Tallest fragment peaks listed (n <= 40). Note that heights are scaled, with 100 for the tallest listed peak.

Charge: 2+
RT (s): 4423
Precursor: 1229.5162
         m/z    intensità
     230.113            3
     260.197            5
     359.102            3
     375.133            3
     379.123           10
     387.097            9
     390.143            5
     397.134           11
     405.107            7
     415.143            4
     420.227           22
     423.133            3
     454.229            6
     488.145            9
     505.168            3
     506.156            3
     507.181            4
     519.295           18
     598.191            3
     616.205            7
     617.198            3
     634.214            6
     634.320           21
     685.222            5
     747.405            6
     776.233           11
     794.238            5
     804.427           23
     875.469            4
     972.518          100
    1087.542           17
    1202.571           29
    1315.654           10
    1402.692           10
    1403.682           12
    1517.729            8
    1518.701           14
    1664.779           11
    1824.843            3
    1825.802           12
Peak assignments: internal-TQ at 230.11 | y2 at 260.20 | internal-DVC[+57.0215] at 375.13 | b3-18 at 387.10 | internal-C[+57.0215]TQ at 390.14 | b3 at 405.11 | y3 at 420.23 | internal-C[+57.0215]FD at 423.13 | internal-PAGLD at 454.23 | b4-18 at 488.15 | internal-DC[+57.0215]TQ at 505.17 | b4 at 506.16 | y4 at 519.30 | b5-18 at 616.21 | b5 at 634.21 | y5 at 634.32 | y6 at 747.41 | b6-18 at 776.23 | b6 at 794.24 | y7 at 804.43 | y8 at 875.47 | y9 at 972.52 | y10 at 1087.54 | y11 at 1202.57 | y12 at 1315.65 | y13 at 1402.69 | y14 at 1517.73 | y15 at 1664.78
ID: EDC[+57.0215]TQC[+57.0215]FDSIDDPAGLDVC[+57.0215]LK
Certainty: near certain, 99%
Alternatives: none in contention
PTMs: carbamidomethylation on C3, carbamidomethylation on C6 and carbamidomethylation on C19; Elemental formula: C100H156N26O40S3; Calculated monoisotopic mass: 2457.0134 Da; Error: +1.8 ppm; Intensity explained: 81%; Protein match: Ubiquitin carboxyl-terminal hydrolase (SMACR_09023, A0A8S8ZXH7); Position in protein: 23-43; Order not fixed by the main ion series: E1-C3, L20-K21

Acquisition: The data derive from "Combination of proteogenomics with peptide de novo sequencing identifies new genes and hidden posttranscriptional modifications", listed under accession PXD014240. Organism: Sordaria macrospora. Proteins were subjected to digestion with trypsin.